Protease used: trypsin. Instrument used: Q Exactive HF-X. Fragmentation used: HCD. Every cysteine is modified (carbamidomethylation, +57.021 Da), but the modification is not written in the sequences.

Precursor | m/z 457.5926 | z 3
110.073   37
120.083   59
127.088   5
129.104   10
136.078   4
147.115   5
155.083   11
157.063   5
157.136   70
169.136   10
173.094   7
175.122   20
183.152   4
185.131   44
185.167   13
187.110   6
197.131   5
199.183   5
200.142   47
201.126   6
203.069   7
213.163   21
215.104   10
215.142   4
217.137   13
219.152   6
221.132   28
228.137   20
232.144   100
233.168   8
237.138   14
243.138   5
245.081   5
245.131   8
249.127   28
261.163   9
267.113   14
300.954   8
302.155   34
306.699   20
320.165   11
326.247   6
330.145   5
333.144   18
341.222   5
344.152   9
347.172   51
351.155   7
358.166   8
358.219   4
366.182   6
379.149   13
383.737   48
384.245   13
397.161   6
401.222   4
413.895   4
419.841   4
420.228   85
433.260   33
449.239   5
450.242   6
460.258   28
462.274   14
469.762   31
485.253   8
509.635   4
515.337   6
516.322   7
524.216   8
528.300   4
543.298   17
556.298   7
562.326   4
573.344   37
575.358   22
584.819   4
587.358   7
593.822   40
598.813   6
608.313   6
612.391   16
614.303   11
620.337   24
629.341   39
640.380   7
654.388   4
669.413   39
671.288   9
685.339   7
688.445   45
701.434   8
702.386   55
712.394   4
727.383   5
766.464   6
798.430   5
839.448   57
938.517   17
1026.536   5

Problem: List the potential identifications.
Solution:
#1 IATFVHELIN[+0.9840]GR (confident)

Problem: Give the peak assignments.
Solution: {"110.073": "imm H", "120.083": "imm F", "155.083": "internal AT-H2O", "157.136": "a2", "173.094": "internal AT", "175.122": "y1", "185.131": "b2", "215.142": "internal EL-CO", "221.132": "internal TF-CO", "232.144": "y2", "237.138": "internal VH", "243.138": "internal EL", "249.127": "internal TF", "267.113": "internal HE", "302.155": "internal ATF-H2O", "320.165": "internal ATF", "330.145": "y3-NH3", "347.172": "y3", "366.182": "internal VHE", "420.228": "y7²⁺", "460.258": "y4", "469.762": "y8²⁺", "543.298": "y9²⁺", "573.344": "y5", "584.819": "y10-H2O²⁺", "593.822": "y10²⁺", "620.337": "y11-H2O²⁺", "629.341": "y11²⁺", "702.386": "y6", "798.430": "b7", "839.448": "y7", "938.517": "y8"}